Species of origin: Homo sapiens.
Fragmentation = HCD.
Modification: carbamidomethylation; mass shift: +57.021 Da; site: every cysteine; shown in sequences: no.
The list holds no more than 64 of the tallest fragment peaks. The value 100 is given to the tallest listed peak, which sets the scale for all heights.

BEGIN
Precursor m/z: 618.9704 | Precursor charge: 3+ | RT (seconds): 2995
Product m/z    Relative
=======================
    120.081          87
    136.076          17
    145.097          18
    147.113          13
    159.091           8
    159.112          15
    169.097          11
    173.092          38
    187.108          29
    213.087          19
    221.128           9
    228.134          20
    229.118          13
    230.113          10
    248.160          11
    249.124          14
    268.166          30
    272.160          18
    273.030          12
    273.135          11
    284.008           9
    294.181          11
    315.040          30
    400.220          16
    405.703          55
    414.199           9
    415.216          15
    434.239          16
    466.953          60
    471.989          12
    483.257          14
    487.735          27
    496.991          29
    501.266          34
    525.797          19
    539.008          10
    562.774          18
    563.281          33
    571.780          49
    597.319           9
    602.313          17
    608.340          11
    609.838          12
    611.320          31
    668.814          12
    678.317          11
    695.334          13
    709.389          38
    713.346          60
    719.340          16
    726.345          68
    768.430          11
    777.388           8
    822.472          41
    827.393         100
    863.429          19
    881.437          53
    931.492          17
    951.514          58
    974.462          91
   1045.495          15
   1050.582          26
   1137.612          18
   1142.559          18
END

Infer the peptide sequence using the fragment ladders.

Precursor (3+) at m/z 618.9704: neutral mass 1853.889 Da.

y series, read from the C-terminus, beginning at water plus a proton (19.018):
y1 147.113: +128.095 = K
y2 248.160: +101.047 = T
y3 434.239: +186.079 = W
y4 563.281: +129.042 = E
y5 726.345: +163.064 = Y
y6 827.393: +101.048 = T
y7 974.462: +147.069 = F
y8 1045.495: +71.033 = A
y9 1142.559: +97.064 = P
Subtract the last y ion from the whole peptide (MH+): 712.34 = unidentified residues

Start at 1.007 (a proton) and follow the b series from the N-terminus:
b2 173.092: +172.085 = a gap (could be A + T, in either order)
b3 272.160: +99.068 = V
b4 400.220: +128.060 = Q
b5 501.266: +101.046 = T
b7 713.346: +212.080 = a gap (could be D + P, in either order)
b9 881.437: +168.091 = a gap (could be A + P, in either order)

That gives [172.085]VQT[212.080]PAFTYEWTK; these steps do not settle the rest.

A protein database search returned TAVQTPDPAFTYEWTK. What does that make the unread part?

The gap of 172.085 is TA, calculated 172.085.
The gap of 212.080 is PD, calculated 212.080.
Whole peptide: calculated 1853.884 Da, measured 1853.889.

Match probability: 0.99
Identified fragments: y1 (147.113), y2 (248.160), y3 (434.239), y4 (563.281), y5 (726.345), y6 (827.393), y6 2+ (414.199), y7 (974.462), y7 2+ (487.735), y8 (1045.495), y9 (1142.559), y9 2+ (571.780), b2 (173.092), b3 (272.160), b4 (400.220), b5 (501.266), b7 (713.346), b9 (881.437), y9-H2O 2+ (562.774), y11-H2O 2+ (668.814), y12-H2O 2+ (719.340), b5-H2O (483.257), b7-H2O (695.334), b9-H2O (863.429), a2 (145.097), internal PA (169.097), internal PD (213.087), internal FT-CO (221.128), internal VQ (228.134), internal QT (230.113), internal FT (249.124), imm. F (120.081), imm. Y (136.076), imm. W (159.091)